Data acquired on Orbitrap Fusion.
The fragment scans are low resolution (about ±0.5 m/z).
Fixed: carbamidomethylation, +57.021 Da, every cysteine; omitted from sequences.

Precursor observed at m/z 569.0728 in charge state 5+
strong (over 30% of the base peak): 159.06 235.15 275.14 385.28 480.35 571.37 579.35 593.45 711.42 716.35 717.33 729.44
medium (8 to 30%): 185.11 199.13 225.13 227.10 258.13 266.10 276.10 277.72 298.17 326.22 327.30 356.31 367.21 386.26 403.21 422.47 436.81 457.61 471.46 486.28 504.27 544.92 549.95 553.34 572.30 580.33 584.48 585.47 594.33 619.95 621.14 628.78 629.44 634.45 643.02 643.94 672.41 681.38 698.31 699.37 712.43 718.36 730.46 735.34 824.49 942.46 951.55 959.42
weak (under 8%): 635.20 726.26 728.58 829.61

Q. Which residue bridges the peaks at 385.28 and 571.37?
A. The distance between the peaks is 186.09, which fits the residue mass of tryptophan (W), 186.08.

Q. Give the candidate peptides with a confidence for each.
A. HHQTPDPHQEENHSPEVIGTWSLR[Label:13C(6)15N(4)], confident

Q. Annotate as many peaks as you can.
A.
  185.11 y1 +R[Label:13C(6)15N(4)]
  298.17 y2 +L
  385.28 y3 +S
  571.37 y4 +W
  672.41 y5 +T
  729.44 y6 +G
  471.46 y8++ +VI
  584.48 y10++ +PE
  275.14 b2 +HH
  403.21 b3 +Q
  504.27 b4 +T
  716.35 b6 +PD
  726.26 b12++
  553.34 y4-H2O
  711.42 y6-H2O
  824.49 y7-H2O
  486.28 b4-H2O
  698.31 b6-H2O
  829.61 b14-NH3++
  159.06 immonium W
  386.26 y3 isotope
  572.30 y4 isotope
  717.33 b6 isotope
  730.46 y6 isotope

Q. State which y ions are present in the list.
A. y1, y2, y3, y4, y5, y6, y8 and y10.

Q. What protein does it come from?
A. Hemogen (HEMGN, Q9BXL5), residues 12 to 35.

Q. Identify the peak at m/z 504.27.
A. m/z: 504.27 | Ion: b4 | Description: the first 4 residues (HHQT), charge 1+